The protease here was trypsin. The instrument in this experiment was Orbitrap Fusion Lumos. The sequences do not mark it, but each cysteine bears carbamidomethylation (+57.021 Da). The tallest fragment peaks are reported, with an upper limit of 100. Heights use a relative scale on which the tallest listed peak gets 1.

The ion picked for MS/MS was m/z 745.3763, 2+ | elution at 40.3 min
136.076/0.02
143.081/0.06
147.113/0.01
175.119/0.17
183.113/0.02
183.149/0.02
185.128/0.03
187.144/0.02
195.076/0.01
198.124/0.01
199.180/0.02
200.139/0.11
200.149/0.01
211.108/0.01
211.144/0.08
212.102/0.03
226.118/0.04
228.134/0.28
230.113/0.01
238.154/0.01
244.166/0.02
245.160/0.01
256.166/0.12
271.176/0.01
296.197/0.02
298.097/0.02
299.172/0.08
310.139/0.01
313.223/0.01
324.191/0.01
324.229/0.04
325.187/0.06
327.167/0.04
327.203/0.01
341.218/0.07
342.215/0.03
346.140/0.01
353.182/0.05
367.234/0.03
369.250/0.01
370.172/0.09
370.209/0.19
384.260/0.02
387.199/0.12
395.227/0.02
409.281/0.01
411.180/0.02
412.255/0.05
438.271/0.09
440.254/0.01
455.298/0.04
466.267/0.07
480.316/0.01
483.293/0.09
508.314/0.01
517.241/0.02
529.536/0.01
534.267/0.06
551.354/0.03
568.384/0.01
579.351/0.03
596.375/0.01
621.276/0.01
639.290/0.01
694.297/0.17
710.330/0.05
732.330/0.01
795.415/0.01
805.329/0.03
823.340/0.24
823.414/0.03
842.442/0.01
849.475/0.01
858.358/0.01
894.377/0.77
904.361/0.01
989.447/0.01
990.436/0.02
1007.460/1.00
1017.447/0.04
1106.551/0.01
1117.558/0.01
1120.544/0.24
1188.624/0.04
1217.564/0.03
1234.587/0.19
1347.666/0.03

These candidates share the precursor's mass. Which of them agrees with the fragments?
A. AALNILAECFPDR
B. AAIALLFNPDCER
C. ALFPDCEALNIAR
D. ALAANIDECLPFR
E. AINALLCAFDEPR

A fits best. Match counts for b and y ions: 15 for A, 6 for B, 2 for C, 5 for D and 9 for E.

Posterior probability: 99%
Fragment assignments: 143.081 (b2); 175.119 (y1); 185.128 (int AL); 200.139 (int LN-CO); 228.134 (int LN); 238.154 (b3-H2O); 256.166 (b3); 299.172 (int ALN); 341.218 (int LNI); 342.215 (a4); 353.182 (b4-NH3); 370.172 (y3-NH3); 370.209 (b4); 387.199 (y3); 412.255 (int ALNI); 455.298 (a5); 466.267 (b5-NH3); 483.293 (b5); 517.241 (y4-NH3); 534.267 (y4); 568.384 (a6); 579.351 (b6-NH3); 596.375 (b6); 694.297 (y5); 805.329 (y6-H2O); 823.340 (y6); 894.377 (y7); 989.447 (y8-H2O); 990.436 (y8-NH3); 1007.460 (y8); 1120.544 (y9); 1217.564 (y10-NH3); 1234.587 (y10); 1347.666 (y11)
Probable second peptide in the scan: CHILDALPQPGGQLSELYPK [z=3] - 147.113 (y1); 244.166 (y2); 298.097 (b2); 411.180 (b3); 639.290 (b5); 710.330 (b6); 823.414 (b7); 849.475 (y7); 1188.624 (y11)